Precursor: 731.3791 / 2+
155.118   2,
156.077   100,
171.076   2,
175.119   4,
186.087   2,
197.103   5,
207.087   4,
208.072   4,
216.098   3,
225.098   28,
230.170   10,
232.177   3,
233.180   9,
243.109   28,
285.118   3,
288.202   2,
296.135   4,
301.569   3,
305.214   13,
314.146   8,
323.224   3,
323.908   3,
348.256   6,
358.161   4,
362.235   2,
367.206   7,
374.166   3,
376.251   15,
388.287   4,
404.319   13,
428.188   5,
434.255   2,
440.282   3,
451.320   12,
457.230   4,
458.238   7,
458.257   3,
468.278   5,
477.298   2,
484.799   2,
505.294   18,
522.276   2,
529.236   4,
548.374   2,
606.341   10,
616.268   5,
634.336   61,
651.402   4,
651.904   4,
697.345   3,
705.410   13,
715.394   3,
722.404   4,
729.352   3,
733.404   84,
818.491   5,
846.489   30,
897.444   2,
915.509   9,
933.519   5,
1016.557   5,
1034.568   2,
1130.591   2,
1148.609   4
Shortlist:
  (tmtpro)-AEEVLSTNASH: confident, 99%
Mods: a TMTpro tag on the N-terminus; Elemental formula: C55[13C]7H101N15[15N]2O23; Theoretical neutral mass: 1460.7432 Da; Share of listed intensity explained: 77%; Bond coverage: 10 of 10; Protein match: High mobility group nucleosome-binding domain-containing protein 3 (Hmgn3, Q66H40); Protein positions: 85-95; Measured neutral mass: 1460.744 Da
Interpreted peaks: [(156.077, "y_1+"), (243.109, "y_2+"), (314.146, "y_3+"), (428.188, "y_4+"), (529.236, "y_5+"), (616.268, "y_6+"), (729.352, "y_7+"), (376.251, "b_1+"), (505.294, "b_2+"), (634.336, "b_3+"), (733.404, "b_4+"), (846.489, "b_5+"), (933.519, "b_6+"), (1034.568, "b_7+"), (1148.609, "b_8+"), (225.098, "y_2-H2O+"), (296.135, "y_3-H2O+"), (715.394, "b_4-H2O+"), (915.509, "b_6-H2O+"), (1016.557, "b_7-H2O+"), (1130.591, "b_8-H2O+"), (348.256, "a_1+"), (477.298, "a_2+"), (606.341, "a_3+"), (705.410, "a_4+"), (818.491, "a_5+"), (186.087, "internal NA"), (216.098, "internal TN"), (358.161, "internal EEV"), (374.166, "internal STNA"), (305.214, "intact tag")]

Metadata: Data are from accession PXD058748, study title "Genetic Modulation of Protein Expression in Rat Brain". Sample species: Rattus norvegicus. Digestion of the proteins employed trypsin. Tandem mass spectra were obtained on Orbitrap Fusion by means of HCD fragmentation.